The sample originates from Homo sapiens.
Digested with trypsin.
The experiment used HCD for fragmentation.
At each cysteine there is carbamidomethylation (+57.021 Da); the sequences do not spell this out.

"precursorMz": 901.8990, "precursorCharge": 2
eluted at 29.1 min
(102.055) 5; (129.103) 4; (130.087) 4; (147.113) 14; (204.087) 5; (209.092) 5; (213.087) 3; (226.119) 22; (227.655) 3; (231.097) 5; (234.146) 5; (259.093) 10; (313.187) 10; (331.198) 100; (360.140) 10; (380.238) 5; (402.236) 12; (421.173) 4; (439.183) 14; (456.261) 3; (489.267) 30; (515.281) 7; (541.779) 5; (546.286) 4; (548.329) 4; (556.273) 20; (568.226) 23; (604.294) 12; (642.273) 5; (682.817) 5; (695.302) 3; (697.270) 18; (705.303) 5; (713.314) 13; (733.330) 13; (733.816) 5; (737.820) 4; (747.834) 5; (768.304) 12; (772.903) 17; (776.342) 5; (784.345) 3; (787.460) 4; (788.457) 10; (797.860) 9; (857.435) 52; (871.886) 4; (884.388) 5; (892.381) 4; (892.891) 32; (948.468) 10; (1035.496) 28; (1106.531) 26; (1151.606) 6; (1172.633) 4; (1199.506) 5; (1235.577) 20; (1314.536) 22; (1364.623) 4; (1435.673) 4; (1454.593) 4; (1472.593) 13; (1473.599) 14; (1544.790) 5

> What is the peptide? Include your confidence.
(pyro)-QPTEEEASSKEDSAPSK
Posterior probability: 99%

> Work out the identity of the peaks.
Imm-E: 102.055
y1-18: 129.103
y1-17: 130.087
y1: 147.113
b2: 209.092
internal TE-18: 213.087
internal TE: 231.097
y2: 234.146
internal EE: 259.093
y3-18: 313.187
y3: 331.198
internal TEE: 360.140
y4: 402.236
b4-18: 421.173
b4: 439.183
y5: 489.267
b5: 568.226
y6: 604.294
y13(2+): 682.817
b6: 697.270
y7: 733.330
b7: 768.304
y15(2+): 797.860
precursor-18(2+): 892.891
y9: 948.468
y10: 1035.496
y11: 1106.531
b11: 1199.506
y12: 1235.577
b12: 1314.536
y13: 1364.623
b14-18: 1454.593
b14: 1472.593
b14 13C: 1473.599

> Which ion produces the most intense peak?
mz=331.198; ion=y3; description=the last 3 residues (PSK), charge 1+

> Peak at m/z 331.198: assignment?
That peak, m/z 331.198, is y3: the last 3 residues (PSK), charge 1+.

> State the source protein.
Splicing factor 3A subunit 1 (SF3A1, Q15459), residues 21 to 37.